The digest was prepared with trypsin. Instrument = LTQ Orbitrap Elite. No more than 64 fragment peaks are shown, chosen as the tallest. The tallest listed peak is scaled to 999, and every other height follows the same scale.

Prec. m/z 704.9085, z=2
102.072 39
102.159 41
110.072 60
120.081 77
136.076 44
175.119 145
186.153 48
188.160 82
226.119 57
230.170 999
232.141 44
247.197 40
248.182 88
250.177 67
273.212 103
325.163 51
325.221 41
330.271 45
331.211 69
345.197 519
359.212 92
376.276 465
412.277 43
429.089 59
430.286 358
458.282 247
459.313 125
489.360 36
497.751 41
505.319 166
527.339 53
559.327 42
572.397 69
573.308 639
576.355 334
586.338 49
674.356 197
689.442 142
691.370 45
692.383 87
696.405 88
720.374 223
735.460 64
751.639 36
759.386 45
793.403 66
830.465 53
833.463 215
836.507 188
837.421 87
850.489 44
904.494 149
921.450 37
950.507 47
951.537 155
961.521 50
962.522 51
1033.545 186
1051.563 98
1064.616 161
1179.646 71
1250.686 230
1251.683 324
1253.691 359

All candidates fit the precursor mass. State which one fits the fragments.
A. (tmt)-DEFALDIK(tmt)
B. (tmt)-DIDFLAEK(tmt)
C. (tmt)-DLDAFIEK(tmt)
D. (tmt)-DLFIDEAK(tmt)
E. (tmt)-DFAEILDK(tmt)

It is B, (tmt)-DIDFLAEK(tmt). Matches (b and y ions) = 5 for A, 14 for B, 10 for C, 10 for D and 4 for E.

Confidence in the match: almost certain
Fragment assignments: 120.081: imm F | 230.170: tag ion | 345.197: b1 | 376.276: y1 | 430.286: a2 | 458.282: b2 | 505.319: y2 | 559.327: y3-NH3 | 573.308: b3 | 576.355: y3 | 689.442: y4 | 692.383: a4 | 720.374: b4 | 833.463: b5 | 836.507: y5 | 904.494: b6 | 951.537: y6 | 1033.545: b7 | 1064.616: y7